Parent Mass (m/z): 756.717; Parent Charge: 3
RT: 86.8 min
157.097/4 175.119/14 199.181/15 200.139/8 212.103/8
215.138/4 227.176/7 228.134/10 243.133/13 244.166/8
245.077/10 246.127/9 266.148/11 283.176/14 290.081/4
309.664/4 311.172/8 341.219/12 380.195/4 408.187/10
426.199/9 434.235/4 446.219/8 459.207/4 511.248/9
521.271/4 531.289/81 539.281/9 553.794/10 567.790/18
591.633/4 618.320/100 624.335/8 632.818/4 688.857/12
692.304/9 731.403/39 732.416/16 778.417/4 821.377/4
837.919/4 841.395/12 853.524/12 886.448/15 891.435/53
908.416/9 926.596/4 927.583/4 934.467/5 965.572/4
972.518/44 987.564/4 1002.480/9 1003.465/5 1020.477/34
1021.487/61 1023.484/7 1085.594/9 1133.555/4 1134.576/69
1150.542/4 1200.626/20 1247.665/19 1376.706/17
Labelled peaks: y1 +R (175.119); y4 +ATS (434.235); y5 +P (531.289); y5^2+ (266.148); y6 +S (618.320); y6^2+ (309.664); y7 +L (731.403); y8 +C[Carbamidomethyl] (891.435); y8^2+ (446.219); y9 +E (1020.477); y10 +L (1133.555); b2 +II (227.176); b9 (1021.487); b9^2+ (511.248); b10 +L (1134.576); b10^2+ (567.790); b11 +L (1247.665); b11^2+ (624.335); b12 +E (1376.706); b12^2+ (688.857); a2 (199.181); GV internal (157.097); EL-CO internal (215.138); EL internal (243.133); ED internal (245.077); EC[Carbamidomethyl] internal (290.081)
Top hit: IIGVHQEDELLEC[Carbamidomethyl]LSPATSR via the M+1 peak
Confidence: 0.90
Mods: carbamidomethylation on C13 | Calculated mass: 2266.1263 Da | Intensity explained: 65% | Organism: Homo sapiens | Neutral mass: 2267.129 Da (M+1 peak)

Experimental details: The material is from Homo sapiens. The sample: strain: U2OS; treatment: untreated; time: 0 h; extract: His10-SUMO-2 conjugate purification (denaturing). Cleaved with trypsin. MS/MS fragmentation: HCD.